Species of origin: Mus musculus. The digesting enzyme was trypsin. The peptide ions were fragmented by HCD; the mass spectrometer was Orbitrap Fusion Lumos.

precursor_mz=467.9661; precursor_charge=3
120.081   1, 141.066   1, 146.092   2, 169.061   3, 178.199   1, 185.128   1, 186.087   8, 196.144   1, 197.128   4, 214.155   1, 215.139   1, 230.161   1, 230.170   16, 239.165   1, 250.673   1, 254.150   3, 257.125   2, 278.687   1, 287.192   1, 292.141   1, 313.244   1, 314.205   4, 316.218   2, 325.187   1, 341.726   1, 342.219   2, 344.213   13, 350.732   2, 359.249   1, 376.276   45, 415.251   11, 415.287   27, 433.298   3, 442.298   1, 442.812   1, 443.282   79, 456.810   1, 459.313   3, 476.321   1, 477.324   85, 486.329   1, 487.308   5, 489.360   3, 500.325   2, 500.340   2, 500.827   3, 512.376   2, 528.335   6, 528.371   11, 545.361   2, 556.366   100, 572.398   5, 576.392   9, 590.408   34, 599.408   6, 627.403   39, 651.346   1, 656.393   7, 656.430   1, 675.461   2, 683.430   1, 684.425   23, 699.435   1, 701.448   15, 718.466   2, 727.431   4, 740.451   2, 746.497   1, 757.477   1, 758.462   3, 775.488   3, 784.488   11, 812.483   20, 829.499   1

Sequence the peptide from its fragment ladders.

Neutral mass 1400.876 Da (precursor m/z 467.9661, 3+).

Series: y; read from: C-terminus; start: water plus a proton (19.018):
y1 376.276: +357.258 = K(+229.16)
y2 477.324: +101.048 = T
y3 590.408: +113.084 = L/I
y4 718.466: +128.058 = Q
y5 775.488: +57.022 = G
Remaining mass between the last y ion and MH+: 626.40 = an unread stretch

The b series goes from the N-terminus, and its starting value is a proton (1.007):
b1 287.192: +286.185 = G with the terminal +229.16
b2 344.213: +57.021 = G
b3 443.282: +99.069 = V
b4 556.366: +113.084 = L/I
b5 627.403: +71.037 = A
b6 684.425: +57.022 = G
b7 812.483: +128.058 = Q
Subtract the last b ion from the whole peptide (MH+, less water): 571.39 = an unread stretch

(+229.16)-GGVLAGQLTK(+229.16) is the matched peptide, and its calculated mass is 1400.876 Da. Telling L from I takes more than these masses.

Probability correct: 99%
Peak labels: internal LA 185.128, internal GQ 186.087, internal LT-H2O 197.128, internal LT 215.139, y2-H2O(2+) 230.161, intact tag 230.170, y2(2+) 239.165, internal AGQ 257.125, b1 287.192, a2 316.218, b2 344.213, y4-H2O(2+) 350.732, y1-NH3 359.249, y1 376.276, y6-NH3(2+) 415.251, a3 415.287, b3 443.282, y2-H2O 459.313, y2 477.324, a4 528.371, b4 556.366, y3-H2O 572.398, y3 590.408, a5 599.408, b5 627.403, a6 656.430, b6 684.425, p(2+) 701.448, y4 718.466, y5-H2O 757.477, y5-NH3 758.462, y5 775.488, a7 784.488, b7 812.483, y6-NH3 829.499